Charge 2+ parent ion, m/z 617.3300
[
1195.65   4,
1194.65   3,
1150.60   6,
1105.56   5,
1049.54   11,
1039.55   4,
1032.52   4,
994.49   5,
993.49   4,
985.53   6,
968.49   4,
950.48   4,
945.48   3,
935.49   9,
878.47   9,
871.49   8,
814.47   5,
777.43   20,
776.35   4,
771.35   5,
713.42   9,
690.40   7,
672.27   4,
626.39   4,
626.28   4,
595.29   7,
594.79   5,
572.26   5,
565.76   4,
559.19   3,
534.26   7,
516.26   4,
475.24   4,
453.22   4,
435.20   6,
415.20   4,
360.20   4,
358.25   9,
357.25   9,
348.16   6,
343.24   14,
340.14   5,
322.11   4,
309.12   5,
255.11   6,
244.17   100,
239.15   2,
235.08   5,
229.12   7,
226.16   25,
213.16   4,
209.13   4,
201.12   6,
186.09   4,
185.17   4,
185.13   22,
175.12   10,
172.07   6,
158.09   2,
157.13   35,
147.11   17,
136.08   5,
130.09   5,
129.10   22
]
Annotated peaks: y1 = 147.11; y2 = 244.17; y3 = 343.24; y6 = 690.40; y7 = 777.43; y8 = 878.47; y9 = 935.49; y10 = 1049.54; b2 = 185.13; y1-H2O = 129.10; y1-NH3 = 130.09; y2-H2O = 226.16; y6-CH4SO = 626.39; y7-CH4SO = 713.42; y8-CH4SO = 814.47; y9-CH4SO = 871.49; y10-NH3 = 1032.52; a2 = 157.13; internal AN-CO = 158.09; internal NG = 172.07; internal IV-CO = 185.17; internal AN = 186.09; internal IV = 213.16; internal SM(ox) = 235.08; internal SSM(ox) = 322.11; internal SM(ox)I = 348.16; internal M(ox)IV = 360.20; internal SSM(ox)I = 435.20
ID: LANGTSSM(ox)IVPK
Match probability: 99%
Monoisotopic mass: 1232.6435 Da
Bond coverage: 8 of 11
Taxon: Homo sapiens
Measured neutral mass: 1232.645 Da

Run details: Species sampled: Homo sapiens. Proteins were proteolysed with trypsin. Fragmentation: HCD.